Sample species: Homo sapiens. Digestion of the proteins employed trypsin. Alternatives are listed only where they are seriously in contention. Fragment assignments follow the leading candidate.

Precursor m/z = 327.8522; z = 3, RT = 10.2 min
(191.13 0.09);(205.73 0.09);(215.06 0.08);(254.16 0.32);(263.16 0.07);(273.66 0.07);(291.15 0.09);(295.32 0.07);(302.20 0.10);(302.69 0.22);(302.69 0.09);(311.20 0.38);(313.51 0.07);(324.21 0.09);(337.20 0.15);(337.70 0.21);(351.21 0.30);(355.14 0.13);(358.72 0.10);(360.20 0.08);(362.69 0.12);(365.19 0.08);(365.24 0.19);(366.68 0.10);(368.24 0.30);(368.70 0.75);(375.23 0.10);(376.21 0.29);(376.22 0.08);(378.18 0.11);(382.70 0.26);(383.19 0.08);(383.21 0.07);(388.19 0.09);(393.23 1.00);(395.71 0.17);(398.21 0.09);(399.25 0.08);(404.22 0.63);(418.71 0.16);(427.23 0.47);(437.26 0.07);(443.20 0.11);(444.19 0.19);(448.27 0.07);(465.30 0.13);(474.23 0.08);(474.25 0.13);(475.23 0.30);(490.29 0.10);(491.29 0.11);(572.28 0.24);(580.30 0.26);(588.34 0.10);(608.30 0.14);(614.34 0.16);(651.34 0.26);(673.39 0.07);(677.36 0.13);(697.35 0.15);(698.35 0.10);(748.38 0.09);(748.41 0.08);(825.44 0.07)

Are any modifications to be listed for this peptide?
Yes, it is modified: carbamidomethylation on C6.

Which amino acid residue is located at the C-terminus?
Lysine [K].

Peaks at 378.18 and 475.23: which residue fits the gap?
The peaks are 97.05 apart, matching proline (P) with residue mass 97.05.

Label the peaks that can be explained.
{"b3-NH3": 393.23, "b2": 254.16, "y4": 475.23, "PRP internal": 351.21, "b6++": 382.70, "y5": 572.28, "b5++": 302.69, "PRPPC[Carbamidomethyl] internal": 608.30, "PPC[Carbamidomethyl] internal": 355.14, "y3": 378.18, "b4-NH3": 490.29, "PRPP internal": 448.27, "y7": 825.44}

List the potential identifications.
RPRPPC[Carbamidomethyl]AK (99%)

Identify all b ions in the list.
b2, b5 and b6.